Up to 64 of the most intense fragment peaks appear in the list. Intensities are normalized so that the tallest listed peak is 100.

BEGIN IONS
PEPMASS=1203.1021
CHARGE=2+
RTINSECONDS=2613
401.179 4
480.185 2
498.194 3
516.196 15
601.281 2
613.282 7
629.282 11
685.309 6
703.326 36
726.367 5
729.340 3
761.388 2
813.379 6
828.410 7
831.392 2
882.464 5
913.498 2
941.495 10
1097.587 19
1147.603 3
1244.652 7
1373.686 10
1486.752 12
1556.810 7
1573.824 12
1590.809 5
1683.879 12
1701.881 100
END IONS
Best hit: SKPETGEVIGVFESLQPSDTDLG (0.90)
Monoisotopic mass: 2404.1646 Da
Precursor mass error: +10.4 ppm
Share of listed intensity explained: 68%
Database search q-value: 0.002
Residues whose order the peaks leave open: S1-E7, G10-V11, S14-L15, P17-G23
Assignments: b16 1701.881, b11 1097.587, int(PSDTD) 516.196, b15 1573.824, b16-H2O 1683.879, int(PSDTDL) 629.282, b13 1373.686, b9 941.495, b8 828.410, b12 1244.652, int(PETGEV) 613.282, b7 729.340, a9 913.498

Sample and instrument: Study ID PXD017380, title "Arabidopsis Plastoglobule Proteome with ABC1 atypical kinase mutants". Sample species: Arabidopsis thaliana. Experimental condition: strain: Col-0; time: 2.5 weeks growth; medium: soil, 16 hour photoperiod. Protease used: trypsin. For these measurements the instrument was Q Exactive.